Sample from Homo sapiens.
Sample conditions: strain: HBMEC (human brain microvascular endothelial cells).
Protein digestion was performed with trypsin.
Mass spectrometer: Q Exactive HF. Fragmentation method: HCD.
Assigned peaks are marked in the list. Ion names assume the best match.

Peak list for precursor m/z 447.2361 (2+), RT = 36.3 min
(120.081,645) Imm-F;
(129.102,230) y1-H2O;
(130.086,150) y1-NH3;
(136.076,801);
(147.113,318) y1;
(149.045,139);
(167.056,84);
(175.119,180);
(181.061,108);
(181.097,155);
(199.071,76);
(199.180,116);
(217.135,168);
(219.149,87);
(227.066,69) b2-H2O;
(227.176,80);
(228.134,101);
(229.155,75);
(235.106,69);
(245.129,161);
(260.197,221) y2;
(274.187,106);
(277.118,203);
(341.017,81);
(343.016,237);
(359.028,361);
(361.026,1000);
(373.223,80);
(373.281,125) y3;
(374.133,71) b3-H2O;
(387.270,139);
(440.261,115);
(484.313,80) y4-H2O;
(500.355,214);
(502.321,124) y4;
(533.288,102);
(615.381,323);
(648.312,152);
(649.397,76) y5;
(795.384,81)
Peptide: EDFEILK, 50%; alternatively EDFEIIK, 50%
The sequence fits with Ile and with Leu.
Observed mass: 892.458 Da